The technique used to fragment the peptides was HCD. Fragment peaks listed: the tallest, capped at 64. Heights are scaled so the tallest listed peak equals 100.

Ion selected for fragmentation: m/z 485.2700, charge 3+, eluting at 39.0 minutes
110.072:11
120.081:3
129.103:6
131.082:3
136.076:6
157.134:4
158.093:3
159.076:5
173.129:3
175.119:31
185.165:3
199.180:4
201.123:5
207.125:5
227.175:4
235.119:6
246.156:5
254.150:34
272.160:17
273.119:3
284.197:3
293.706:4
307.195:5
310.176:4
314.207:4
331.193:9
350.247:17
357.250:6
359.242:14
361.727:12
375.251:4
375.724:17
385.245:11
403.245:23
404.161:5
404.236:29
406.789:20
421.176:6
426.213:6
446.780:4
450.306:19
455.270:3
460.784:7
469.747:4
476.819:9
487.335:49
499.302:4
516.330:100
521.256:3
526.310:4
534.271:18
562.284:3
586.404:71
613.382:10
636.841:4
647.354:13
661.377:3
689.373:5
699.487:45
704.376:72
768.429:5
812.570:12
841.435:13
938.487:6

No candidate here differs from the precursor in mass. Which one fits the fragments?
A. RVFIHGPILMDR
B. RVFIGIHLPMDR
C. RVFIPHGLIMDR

The answer is C.

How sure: 0.90
Ion assignments: y1 = 175.119; y4 = 534.271; y5 = 647.354; y6 = 704.376; y7 = 841.435; y8 = 938.487; y8^2 = 469.747; b3 = 403.245; b4 = 516.330; b5 = 613.382; b5^2 = 307.195; b6^2 = 375.724; b7^2 = 404.236; y1-17 = 158.093; y2-17 = 273.119; y3-17 = 404.161; b2-17^2 = 120.081; b4-17 = 499.302; a3 = 375.251; LI-28 internal = 199.180; PH-28 internal = 207.125; LI internal = 227.175; PH internal = 235.119; GLI internal = 284.197; Imm-H = 110.072